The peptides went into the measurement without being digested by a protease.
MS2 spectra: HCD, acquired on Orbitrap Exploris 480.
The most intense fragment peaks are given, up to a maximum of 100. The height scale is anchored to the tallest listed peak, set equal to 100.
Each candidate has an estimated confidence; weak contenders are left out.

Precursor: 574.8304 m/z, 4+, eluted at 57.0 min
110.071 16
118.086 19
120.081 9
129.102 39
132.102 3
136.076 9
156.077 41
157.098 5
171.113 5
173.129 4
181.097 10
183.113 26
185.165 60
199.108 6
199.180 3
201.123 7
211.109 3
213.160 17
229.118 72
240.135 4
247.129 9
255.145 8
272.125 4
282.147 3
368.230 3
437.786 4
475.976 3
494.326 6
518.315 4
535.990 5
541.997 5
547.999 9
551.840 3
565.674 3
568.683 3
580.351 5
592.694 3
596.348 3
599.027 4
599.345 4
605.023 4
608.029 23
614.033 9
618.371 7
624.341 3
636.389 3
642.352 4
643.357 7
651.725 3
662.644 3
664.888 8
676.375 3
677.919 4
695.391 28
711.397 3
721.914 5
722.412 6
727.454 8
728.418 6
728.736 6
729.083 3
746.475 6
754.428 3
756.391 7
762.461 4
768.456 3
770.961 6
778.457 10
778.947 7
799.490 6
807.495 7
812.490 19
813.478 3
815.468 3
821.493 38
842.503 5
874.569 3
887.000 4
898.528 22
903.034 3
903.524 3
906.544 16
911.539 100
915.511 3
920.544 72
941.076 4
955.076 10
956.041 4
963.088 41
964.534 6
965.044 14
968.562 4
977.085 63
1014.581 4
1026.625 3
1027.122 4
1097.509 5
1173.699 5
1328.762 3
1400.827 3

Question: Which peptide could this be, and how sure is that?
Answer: LVGVDEKLNPEDIKKHLLVH - high

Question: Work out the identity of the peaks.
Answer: 156.077 is y1; 255.145 is y2; 368.230 is y3; 618.371 is y5; 746.475 is y6; 874.569 is y7; 437.786 is y7++; 494.326 is y8++; 551.840 is y9++; 1328.762 is y11; 664.888 is y11++; 721.914 is y12++; 778.457 is y13++; 842.503 is y14++; 605.023 is y15+++; 964.534 is y16++; 643.357 is y16+++; 676.375 is y17+++; 695.391 is y18+++; 728.418 is y19+++; 213.160 is b2; 965.044 is b17++; 956.041 is b17-H2O++; 185.165 is a2; 272.125 is internal GVD; 110.071 is imm. H; 722.412 is y12++ isotope

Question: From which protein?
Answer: ATP-citrate synthase (ACLY, P53396, Homo sapiens), residues 153 to 172.

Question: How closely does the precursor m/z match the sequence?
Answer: From the calculated m/z, 574.8310, an error of -1.1 ppm follows.